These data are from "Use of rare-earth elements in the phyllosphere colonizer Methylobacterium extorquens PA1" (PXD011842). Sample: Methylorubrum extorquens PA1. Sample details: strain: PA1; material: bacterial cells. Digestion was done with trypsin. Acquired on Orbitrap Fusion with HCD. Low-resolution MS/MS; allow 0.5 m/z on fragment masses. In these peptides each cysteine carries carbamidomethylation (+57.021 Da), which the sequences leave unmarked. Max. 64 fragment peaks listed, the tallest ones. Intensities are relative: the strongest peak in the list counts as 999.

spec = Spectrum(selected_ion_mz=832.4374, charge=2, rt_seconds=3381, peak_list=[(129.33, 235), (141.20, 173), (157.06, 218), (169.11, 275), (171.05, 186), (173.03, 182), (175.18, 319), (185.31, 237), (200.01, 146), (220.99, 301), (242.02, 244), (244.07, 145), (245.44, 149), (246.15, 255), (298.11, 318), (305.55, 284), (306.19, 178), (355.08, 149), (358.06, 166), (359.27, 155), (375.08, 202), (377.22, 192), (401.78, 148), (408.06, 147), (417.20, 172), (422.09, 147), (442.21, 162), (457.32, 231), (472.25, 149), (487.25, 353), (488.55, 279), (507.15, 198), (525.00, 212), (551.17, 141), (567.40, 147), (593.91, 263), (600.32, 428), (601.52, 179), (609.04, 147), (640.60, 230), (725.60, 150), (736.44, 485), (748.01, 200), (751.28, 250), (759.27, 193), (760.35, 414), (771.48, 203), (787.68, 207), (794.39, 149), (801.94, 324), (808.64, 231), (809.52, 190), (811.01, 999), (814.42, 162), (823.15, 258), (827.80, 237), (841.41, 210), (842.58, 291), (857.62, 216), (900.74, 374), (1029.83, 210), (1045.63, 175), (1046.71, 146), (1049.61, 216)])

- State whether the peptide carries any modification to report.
  Affirmative: carbamylation on K9.

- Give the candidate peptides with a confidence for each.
  IAGYTEEEK[Carbamyl]LQIAR, probability 0.90

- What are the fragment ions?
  {"157.06": "a2 or y1-H2O", "175.18": "y1", "185.31": "b2", "242.02": "b3", "246.15": "y2", "377.22": "a4", "487.25": "y4", "600.32": "y5", "601.52": "y5 iso1", "771.48": "y6", "900.74": "y7"}

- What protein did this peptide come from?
  Lon protease (lon, A0AAX3WQH4), residues 496 to 509; number of other genes with the same peptide: 1.